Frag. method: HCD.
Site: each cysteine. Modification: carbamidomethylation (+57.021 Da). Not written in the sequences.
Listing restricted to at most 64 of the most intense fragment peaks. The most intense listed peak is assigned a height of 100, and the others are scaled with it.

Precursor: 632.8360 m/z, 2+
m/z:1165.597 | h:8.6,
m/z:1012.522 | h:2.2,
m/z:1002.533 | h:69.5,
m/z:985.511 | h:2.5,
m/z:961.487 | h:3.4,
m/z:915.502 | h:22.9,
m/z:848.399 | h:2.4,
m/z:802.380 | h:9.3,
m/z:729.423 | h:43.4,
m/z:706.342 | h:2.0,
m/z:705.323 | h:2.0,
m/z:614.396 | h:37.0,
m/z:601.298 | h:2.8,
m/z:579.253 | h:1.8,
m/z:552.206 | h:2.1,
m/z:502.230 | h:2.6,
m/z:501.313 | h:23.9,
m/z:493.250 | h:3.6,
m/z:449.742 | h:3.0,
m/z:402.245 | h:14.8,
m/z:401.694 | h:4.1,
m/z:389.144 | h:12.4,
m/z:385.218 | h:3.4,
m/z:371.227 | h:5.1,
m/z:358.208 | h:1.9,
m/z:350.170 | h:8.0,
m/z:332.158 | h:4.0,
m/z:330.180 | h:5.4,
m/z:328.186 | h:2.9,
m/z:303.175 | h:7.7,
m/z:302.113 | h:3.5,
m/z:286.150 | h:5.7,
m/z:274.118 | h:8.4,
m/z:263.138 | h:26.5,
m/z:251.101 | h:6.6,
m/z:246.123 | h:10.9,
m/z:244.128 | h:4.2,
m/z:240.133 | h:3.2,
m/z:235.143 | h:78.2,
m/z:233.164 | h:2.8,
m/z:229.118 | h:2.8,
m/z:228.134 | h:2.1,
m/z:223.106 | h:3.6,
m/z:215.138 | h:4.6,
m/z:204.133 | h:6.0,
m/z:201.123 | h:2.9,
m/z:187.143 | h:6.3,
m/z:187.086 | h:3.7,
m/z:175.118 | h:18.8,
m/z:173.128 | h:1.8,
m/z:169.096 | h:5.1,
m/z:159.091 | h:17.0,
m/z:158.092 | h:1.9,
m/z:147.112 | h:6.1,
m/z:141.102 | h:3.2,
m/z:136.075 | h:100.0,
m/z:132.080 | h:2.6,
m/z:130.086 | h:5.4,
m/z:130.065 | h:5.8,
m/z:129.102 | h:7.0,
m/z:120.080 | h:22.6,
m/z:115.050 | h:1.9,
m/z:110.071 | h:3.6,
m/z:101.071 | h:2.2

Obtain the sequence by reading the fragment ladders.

The uncharged mass of the precursor at m/z 632.8360 (2+) is 1263.657 Da.

From the C-terminus, the y series, with water plus one proton (19.018) as its origin:
y1 175.118: +156.100 = R
y2 303.175: +128.057 = Q
y3 402.245: +99.070 = V
y4 501.313: +99.068 = V
y5 614.396: +113.083 = L/I
y6 729.423: +115.027 = D
y7 915.502: +186.079 = W
y8 1002.533: +87.031 = S
y9 1165.597: +163.064 = Y
How far from the last y ion to MH+? 99.07 = V

b ions read from the N-terminal end; the starting point is a proton (1.007):
b2 263.138: +262.131 = a gap that fits V + Y (order open)
b3 350.170: +87.032 = S

It matches VYSWDIVVQR, which is 1263.661 Da by calculation. The ladders do not distinguish L from I.

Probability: 99%
Assigned peaks:
m/z 101.071: imm(Q)
m/z 136.075: imm(Y)
m/z 158.092: y1-NH3
m/z 159.091: imm(W)
m/z 175.118: y1
m/z 201.123: DI-CO internal
m/z 223.106: YS-CO internal
m/z 228.134: VQ internal
m/z 229.118: DI internal
m/z 235.143: a2
m/z 246.123: SW-CO internal
m/z 251.101: YS internal
m/z 263.138: b2
m/z 274.118: SW internal
m/z 286.150: y2-NH3
m/z 302.113: WD internal
m/z 303.175: y2
m/z 328.186: DIV internal
m/z 332.158: b3-H2O
m/z 350.170: b3
m/z 385.218: y3-NH3
m/z 389.144: SWD internal
m/z 402.245: y3
m/z 449.742: y7-NH3²⁺
m/z 501.313: y4
m/z 502.230: SWDI internal
m/z 552.206: YSWD internal
m/z 614.396: y5
m/z 729.423: y6
m/z 915.502: y7
m/z 985.511: y8-NH3
m/z 1002.533: y8
m/z 1165.597: y9